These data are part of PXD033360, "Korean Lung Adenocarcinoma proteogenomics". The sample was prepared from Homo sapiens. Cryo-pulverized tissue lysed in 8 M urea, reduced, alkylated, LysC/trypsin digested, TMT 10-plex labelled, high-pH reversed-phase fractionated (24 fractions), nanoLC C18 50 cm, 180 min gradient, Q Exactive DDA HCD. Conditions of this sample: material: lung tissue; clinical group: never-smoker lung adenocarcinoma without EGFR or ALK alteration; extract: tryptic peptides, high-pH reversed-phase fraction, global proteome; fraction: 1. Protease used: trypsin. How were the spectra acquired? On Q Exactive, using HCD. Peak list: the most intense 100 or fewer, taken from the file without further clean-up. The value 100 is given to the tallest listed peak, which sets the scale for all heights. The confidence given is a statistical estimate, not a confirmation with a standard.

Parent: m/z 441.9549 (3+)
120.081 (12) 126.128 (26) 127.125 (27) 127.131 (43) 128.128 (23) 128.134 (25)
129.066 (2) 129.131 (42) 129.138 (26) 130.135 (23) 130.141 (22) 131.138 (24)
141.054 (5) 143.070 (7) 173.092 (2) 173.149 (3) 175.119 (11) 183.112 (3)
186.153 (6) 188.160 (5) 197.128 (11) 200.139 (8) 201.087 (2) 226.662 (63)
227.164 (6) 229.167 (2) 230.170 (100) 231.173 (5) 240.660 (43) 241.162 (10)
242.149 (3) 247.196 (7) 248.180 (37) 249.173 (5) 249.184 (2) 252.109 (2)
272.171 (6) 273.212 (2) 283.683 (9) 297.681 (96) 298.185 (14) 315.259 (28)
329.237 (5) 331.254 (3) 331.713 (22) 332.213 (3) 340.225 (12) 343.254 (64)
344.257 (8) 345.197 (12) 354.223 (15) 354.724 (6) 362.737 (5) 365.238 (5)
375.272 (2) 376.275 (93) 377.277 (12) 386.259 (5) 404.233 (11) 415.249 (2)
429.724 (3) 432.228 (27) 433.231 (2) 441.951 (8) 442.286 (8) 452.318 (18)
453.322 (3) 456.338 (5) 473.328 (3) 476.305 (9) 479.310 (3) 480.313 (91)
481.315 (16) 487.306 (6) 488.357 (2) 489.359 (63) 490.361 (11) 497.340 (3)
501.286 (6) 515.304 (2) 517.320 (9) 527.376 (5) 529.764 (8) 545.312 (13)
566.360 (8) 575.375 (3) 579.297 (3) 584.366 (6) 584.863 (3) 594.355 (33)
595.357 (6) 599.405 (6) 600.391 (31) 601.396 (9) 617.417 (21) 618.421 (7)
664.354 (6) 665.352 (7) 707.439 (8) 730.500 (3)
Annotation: y1 +K[+229.1629] at 376.275; y2 +I at 489.359; y3 +Q at 617.417; y4 +L at 730.500; b1 +[+229.1629]-L at 343.254; b2 +H at 480.313; b2++ at 240.660; b3 +N at 594.355; b3++ at 297.681; b4 +L at 707.439; b4++ at 354.223; y3-H2O at 599.405; y3-NH3 at 600.391; a1 at 315.259; a2 at 452.318; a3 at 566.360; internal LQ at 242.149; internal HN at 252.109; intact tag at 230.170; reporter ion at 126.128; reporter ion at 127.125; reporter ion at 127.131; reporter ion at 128.128; reporter ion at 128.134; reporter ion at 129.131; reporter ion at 129.138; reporter ion at 130.135; reporter ion at 130.141; reporter ion at 131.138; intact tag isotope at 231.173; b2++ isotope at 241.162; b3++ isotope at 298.185; b1 isotope at 344.257; b4++ isotope at 354.724; y1 isotope at 377.277; a2 isotope at 453.322; b2 isotope at 481.315; y2 isotope at 490.361; b3 isotope at 595.357; y3-NH3 isotope at 601.396; y3 isotope at 618.421
Putative peptide: [+229.1629]-LHNLQIK[+229.1629]
Certainty: very strong
Modified residues: a TMT 6/10/11-plex tag on the N-terminus and a TMT 6/10/11-plex tag on K7
Molecular formula: C55[13C]8H108N14[15N]2O14
Error: -0.9 ppm
Bond coverage: 6 of 6
Residues whose order the peaks leave open: none